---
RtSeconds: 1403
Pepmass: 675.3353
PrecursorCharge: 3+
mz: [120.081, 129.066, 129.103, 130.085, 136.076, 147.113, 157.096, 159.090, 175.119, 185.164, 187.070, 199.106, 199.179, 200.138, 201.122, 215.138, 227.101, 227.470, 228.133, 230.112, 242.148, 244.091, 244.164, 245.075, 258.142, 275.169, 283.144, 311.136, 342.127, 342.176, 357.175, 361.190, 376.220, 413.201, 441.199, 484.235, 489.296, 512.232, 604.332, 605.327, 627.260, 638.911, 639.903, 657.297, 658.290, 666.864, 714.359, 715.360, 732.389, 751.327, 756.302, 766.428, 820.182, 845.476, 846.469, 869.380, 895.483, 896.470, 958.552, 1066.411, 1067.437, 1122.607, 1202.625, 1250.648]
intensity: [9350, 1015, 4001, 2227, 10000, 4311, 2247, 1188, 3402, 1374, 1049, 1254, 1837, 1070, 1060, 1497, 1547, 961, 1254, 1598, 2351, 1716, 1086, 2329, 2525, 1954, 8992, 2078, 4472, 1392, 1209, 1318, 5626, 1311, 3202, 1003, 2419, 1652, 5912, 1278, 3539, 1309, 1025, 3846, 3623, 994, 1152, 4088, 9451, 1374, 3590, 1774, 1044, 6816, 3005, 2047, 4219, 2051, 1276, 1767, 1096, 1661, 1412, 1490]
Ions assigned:
147.113 y1+
275.169 y2+
376.220 y3+
489.296 y4+
604.332 y5+
732.389 y6+
845.476 y7+
958.552 y8+
1202.625 y10+
311.136 b2+
751.327 b6+
129.103 y1-H2O+
130.085 y1-NH3+
258.142 y2-NH3+
715.360 y6-NH3+
283.144 a2+
187.070 internal-AD
199.106 internal-PE-CO
215.138 internal-IT
227.101 internal-PE
230.112 internal-TQ
242.148 internal-IQ
244.091 internal-QD
245.075 internal-ED
342.127 internal-PED
357.175 internal-IQD
441.199 internal-PEDV
512.232 internal-PEDVA
627.260 internal-PEDVAD
120.081 immonium F
136.076 immonium Y
Plausible peptides:
1. FYPEDVADELIQDITQK - high
Mods: none
Calculated mass: 2022.9786 Da
Mass error: +2.7 ppm
Bond coverage: 11 of 16
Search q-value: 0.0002

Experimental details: Sample details: strain: H9c2. Peptides were produced with trypsin as the protease. Fragmentation was done with HCD.